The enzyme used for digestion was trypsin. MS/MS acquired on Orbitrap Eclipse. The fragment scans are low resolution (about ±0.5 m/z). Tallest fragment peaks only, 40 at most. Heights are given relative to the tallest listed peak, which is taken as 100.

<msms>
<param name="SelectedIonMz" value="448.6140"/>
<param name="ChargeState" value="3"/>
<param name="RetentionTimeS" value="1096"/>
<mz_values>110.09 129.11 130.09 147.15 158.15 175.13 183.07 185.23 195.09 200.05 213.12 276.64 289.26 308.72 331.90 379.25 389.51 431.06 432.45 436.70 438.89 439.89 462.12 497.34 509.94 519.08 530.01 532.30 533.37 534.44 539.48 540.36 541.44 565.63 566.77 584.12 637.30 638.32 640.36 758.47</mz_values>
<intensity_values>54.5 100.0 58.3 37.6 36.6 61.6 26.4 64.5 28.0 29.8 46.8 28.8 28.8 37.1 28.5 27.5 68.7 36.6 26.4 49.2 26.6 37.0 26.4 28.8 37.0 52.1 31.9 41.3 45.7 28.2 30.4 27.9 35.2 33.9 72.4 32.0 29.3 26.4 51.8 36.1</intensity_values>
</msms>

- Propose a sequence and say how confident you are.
  VLIAGIHVTHKR
ID confidence: confident, 99%
Close rivals: n/a

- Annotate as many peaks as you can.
  175.13 y1
541.44 y4
640.36 y5
389.51 y6^2
509.94 y9^2
566.77 y10^2
213.12 b2
195.09 b2-H2O
379.25 b4-H2O
185.23 a2
110.09 imm H

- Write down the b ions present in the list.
  b2.

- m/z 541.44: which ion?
  m/z 541.44 is identified as y4, representing the last 4 residues (THKR), charge 1+.